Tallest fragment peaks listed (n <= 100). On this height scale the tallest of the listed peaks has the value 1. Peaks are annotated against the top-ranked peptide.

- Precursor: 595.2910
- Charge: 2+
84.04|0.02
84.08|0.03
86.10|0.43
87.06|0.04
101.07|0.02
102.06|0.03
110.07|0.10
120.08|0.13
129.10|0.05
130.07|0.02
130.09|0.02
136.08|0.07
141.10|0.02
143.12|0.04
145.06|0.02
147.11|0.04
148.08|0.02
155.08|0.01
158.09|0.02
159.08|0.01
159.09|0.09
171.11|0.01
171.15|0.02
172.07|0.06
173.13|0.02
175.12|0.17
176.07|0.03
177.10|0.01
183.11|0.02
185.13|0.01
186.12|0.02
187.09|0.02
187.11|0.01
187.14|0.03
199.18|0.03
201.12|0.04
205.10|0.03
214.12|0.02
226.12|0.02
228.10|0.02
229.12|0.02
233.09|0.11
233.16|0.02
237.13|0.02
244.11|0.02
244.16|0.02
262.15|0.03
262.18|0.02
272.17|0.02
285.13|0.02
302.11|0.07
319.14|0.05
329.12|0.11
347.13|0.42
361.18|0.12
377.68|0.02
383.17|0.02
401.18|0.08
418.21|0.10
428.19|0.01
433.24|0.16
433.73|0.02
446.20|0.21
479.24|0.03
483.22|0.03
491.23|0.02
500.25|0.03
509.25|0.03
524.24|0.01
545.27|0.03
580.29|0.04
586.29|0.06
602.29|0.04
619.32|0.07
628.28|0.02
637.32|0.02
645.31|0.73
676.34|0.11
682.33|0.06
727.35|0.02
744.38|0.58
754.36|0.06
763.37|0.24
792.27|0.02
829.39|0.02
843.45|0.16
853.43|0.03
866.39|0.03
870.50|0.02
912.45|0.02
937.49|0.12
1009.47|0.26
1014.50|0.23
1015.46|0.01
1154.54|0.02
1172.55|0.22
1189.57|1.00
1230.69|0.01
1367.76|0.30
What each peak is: 175.12 -> y1+ +R | 361.18 -> y3+ +GE | 645.31 -> y5+ +HF | 744.38 -> y6+ +V | 843.45 -> y7+ +V | 479.24 -> y8++ +N | 176.07 -> b1+ +[Formyl]-F | 233.09 -> b2+ +G | 347.13 -> b3+ +N | 446.20 -> b4+ +V | 545.27 -> b5+ +V | 682.33 -> b6+ +H | 829.39 -> b7+ +F | 1015.46 -> b9+ +GE | 158.09 -> y1-NH3+ | 628.28 -> y5-NH3+ | 727.35 -> y6-NH3+ | 329.12 -> b3-H2O+ | 428.19 -> b4-H2O+ | 148.08 -> a1+ | 205.10 -> a2+ | 319.14 -> a3+ | 418.21 -> a4+ | 586.29 -> parent-H2O++ | 1189.57 -> parent+ | 172.07 -> internal GN | 186.12 -> internal NV-CO | 214.12 -> internal NV | 237.13 -> internal VH | 285.13 -> internal HF | 84.04 -> E-H2O immonium | 87.06 -> N immonium | 102.06 -> E immonium | 110.07 -> H immonium | 120.08 -> F immonium
Proposed peptides:
  [Formyl]-FGNVVHFGER (probable)
Elemental formula: C54H76N16O15; Monoisotopic mass: 1188.5676 Da; Matched intensity: 56%; Bond coverage: 8 of 9; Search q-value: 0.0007; Observed mass: 1188.567 Da; Order not shown by the fragments: G8-E9

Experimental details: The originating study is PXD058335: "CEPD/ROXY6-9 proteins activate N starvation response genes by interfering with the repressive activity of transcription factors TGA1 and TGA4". Sample from Arabidopsis thaliana. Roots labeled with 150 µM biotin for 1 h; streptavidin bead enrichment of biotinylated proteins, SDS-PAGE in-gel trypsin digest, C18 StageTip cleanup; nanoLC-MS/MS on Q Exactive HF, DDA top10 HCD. The sample: strain: Col-0; material: root; treatment: biotin 150 µM, 1 h; extract: streptavidin pull-down of biotinylated proteins. The peptides come from proteins digested with trypsin. Instrument | Q Exactive HF. Fragment m/z values are singly charged equivalents where a charge could be assigned, and as recorded otherwise.